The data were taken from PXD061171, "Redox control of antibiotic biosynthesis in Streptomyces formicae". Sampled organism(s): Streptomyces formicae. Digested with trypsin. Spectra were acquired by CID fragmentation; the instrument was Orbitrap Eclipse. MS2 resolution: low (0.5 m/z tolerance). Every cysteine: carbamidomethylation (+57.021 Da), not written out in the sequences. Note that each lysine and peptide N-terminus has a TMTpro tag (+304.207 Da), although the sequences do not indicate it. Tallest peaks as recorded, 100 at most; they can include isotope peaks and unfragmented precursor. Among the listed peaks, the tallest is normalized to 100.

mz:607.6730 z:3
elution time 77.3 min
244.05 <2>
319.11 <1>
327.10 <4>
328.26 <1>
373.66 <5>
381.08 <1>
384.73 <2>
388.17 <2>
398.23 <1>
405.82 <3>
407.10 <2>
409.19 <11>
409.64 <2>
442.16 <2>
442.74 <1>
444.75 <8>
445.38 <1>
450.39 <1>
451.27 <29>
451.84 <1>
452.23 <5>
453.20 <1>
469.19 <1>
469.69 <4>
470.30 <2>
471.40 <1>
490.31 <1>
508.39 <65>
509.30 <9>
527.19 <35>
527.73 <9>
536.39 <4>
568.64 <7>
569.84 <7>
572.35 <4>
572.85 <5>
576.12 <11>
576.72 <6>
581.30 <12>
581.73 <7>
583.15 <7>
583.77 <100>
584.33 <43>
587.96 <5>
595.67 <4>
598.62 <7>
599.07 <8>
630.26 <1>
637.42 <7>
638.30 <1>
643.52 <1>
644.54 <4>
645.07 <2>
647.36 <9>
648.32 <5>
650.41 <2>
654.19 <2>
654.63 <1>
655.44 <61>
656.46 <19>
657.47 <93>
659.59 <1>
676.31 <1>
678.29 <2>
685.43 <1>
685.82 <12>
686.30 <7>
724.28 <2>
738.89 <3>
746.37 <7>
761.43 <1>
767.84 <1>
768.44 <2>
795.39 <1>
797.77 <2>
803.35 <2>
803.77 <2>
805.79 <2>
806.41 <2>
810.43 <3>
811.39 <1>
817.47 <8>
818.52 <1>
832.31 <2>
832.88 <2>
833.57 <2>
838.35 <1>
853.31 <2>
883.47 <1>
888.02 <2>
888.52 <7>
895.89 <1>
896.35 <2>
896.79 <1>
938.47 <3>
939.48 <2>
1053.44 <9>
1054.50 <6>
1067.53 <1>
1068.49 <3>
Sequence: AAAEYQDIFGK 99%
Molecular formula: C71[13C]14H131N15[15N]4O24
Monoisotopic mass: 1819.9965 Da
Precursor mass error: +0.3 ppm
Share of listed intensity explained: 62%
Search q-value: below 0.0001
Organism: Streptomyces formicae
Neutral mass: 1819.997 Da
Order not shown by the fragments: A1-E4
Marked peaks: b8^2 = 583.77 | b9^2 = 657.47 | y2 = 508.39 | y3 = 655.44 | b7^2 = 527.19 | y1 = 451.27 | y3 isotope = 656.46 | b10^2 = 685.82 | b7 = 1053.44 | y2 isotope = 509.30 | b4 = 647.36 | y3-H2O = 637.42 | b7 isotope = 1054.50 | y7^2 = 587.96 | b6 = 938.47 | b5 = 810.43 | b5^2 = 405.82 | y4^2 = 384.73 | b6 isotope = 939.48 | y3-H2O isotope = 638.30 | b5 isotope = 811.39